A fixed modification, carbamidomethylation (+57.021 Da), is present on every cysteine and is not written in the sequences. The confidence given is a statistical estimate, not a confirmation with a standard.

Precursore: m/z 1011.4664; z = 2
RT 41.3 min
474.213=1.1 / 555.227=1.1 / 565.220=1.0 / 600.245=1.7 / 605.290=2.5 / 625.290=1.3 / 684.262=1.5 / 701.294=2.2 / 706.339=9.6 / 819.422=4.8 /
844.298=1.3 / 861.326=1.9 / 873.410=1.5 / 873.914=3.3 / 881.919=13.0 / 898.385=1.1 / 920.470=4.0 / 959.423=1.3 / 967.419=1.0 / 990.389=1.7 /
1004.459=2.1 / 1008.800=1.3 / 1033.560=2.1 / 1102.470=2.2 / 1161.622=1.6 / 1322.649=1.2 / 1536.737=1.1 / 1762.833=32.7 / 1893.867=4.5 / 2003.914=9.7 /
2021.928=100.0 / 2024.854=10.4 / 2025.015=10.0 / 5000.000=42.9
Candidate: AGMPENTCQLTITNQDTK
ID confidence: high, 99%
PTMs: only the fixed ones
Mass error: -0.6 ppm
Bonds covered: 11 of 17
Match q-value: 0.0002
Order not shown by the fragments: A1-G2, P4-E5, N14-K18
Marked peaks:
605.290  y5
706.339  y6 +T
819.422  y7 +I
920.470  y8 +T
1033.560  y9 +L
1161.622  y10 +Q
1536.737  y13 +NTC
1762.833  y15 +PE
881.919  y15^2+
1893.867  y16 +M
600.245  b6
701.294  b7 +T
861.326  b8 +C
1102.470  b10 +QL
873.410  y15-NH3^2+
684.262  b7-NH3
844.298  b8-NH3
2021.928  p

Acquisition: The sample material stems from Adineta vaga. Conditions of this sample: material: whole animal soluble protein extract. The protease used was trypsin. For these measurements the instrument was timsTOF Pro.